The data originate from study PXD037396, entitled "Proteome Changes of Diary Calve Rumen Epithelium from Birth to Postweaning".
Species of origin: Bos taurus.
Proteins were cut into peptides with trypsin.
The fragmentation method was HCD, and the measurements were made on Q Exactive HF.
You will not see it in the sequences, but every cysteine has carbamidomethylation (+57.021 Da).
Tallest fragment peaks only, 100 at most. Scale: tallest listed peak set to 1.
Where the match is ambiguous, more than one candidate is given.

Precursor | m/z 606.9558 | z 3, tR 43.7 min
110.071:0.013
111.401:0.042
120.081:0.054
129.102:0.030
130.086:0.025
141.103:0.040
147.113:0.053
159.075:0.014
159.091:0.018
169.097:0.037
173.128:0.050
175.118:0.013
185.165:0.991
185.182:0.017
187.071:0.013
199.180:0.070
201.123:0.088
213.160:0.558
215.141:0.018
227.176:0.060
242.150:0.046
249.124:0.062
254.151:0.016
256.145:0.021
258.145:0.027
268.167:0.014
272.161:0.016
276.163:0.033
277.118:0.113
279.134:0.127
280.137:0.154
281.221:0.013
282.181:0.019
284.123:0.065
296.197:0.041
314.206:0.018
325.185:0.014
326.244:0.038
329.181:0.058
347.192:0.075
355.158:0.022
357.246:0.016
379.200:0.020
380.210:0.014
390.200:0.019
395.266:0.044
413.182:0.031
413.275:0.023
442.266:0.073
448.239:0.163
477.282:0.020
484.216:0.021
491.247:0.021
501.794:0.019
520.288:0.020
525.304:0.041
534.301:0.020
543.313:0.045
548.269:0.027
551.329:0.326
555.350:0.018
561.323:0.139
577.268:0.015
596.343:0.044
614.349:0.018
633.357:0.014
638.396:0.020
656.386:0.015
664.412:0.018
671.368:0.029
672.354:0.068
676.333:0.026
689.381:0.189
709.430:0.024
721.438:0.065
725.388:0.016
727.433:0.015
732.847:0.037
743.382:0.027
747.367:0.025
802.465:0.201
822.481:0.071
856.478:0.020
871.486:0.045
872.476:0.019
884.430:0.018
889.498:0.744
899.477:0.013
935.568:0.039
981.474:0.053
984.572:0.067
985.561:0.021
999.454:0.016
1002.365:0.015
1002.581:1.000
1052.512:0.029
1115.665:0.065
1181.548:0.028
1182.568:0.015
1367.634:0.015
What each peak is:
mz,ion
110.071,H immonium
129.102,y1-H2O
130.086,y1-NH3
141.103,a2
147.113,y1
159.091,W immonium
169.097,b2
284.123,b3
355.158,b4
491.247,y8 2+
577.268,y4
676.333,y5
732.847,y12 2+
747.367,y6
884.430,y7
981.474,y8
1052.512,y9
1181.548,y10
1367.634,y11
Matches:
* PADAPWEAPHAVEWDK, probability 90%
Chemical formula: C84H115N21O25
Precursor mass error: +4.5 ppm
Explained intensity: 8%
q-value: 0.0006
Protein: Amine oxidase [flavin-containing] A (MAOA, P21398)
Protein's organism: Bos taurus